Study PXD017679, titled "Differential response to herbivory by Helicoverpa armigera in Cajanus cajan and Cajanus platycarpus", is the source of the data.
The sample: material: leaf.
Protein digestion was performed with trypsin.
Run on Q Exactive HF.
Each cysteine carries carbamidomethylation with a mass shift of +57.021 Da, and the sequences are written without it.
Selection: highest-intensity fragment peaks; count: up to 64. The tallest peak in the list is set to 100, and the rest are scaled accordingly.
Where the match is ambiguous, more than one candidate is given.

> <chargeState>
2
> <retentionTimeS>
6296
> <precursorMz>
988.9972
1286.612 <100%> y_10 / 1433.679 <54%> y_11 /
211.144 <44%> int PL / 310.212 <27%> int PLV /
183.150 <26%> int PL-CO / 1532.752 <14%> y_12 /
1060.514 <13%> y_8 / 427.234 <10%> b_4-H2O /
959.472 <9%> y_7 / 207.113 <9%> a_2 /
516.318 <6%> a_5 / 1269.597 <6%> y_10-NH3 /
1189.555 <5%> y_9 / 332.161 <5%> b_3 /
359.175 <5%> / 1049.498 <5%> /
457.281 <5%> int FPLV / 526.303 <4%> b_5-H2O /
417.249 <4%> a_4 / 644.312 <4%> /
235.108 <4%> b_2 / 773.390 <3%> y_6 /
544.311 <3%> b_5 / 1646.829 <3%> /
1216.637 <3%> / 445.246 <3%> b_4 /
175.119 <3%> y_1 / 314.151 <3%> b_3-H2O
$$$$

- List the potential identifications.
  SFPLVFPETWNQENLR (prob. 99%)

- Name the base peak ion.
  m/z 1286.612: y_10, the last 10 residues (PETWNQENLR), charge 1+.